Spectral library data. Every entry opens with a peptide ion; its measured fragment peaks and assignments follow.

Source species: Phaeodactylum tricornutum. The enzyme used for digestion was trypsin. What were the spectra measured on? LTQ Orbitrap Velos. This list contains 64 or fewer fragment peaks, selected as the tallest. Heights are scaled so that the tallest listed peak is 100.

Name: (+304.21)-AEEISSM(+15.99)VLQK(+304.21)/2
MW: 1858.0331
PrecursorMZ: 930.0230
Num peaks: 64
136.0750 6
139.0860 12
141.1000 13
143.1020 11
145.1060 17
147.1090 12
149.1160 12
157.0970 6
159.1030 7
161.1100 12
163.1110 9
165.1180 6
188.1530 6
201.1840 78
203.1840 22
205.1900 31
219.1940 52
221.1940 18
223.2000 20
242.1480 6 int(LQ)
304.2250 9
305.2090 26 cleaved tag
340.1510 5
344.1620 9
348.2510 9 a1
376.2470 77 b1
377.2450 5
416.1460 6
451.3150 59 y1
477.2960 14 a2
505.2890 54 b2
561.3610 8 y2-H2O
562.3450 14 y2-NH3
579.3750 24 y2
606.3360 19 a3
633.3950 10
634.3310 100 b3
692.4600 25 y3
719.4220 14 a4
746.4170 7
747.4150 44 b4
791.5350 8 y4
816.4450 10 b5-H2O
834.4460 25 b5
848.5520 7
874.5670 5 y5-CH4SO
893.4770 8 a6
898.0210 11 precursor-CH4SO^2
903.4710 25 b6-H2O
921.4820 25 b6
961.5880 8 y6-CH4SO
986.5040 13
1004.5160 31 b7-CH4SO
1048.6350 11
1049.5800 5
1050.4950 8 b7-H2O
1068.5120 14 b7
1069.5341 6
1103.5820 23 b8-CH4SO
1167.5861 10 b8
1216.6720 13 b9-CH4SO
1280.6730 6 b9
1490.8350 25
1576.8330 6
Probability: 0.99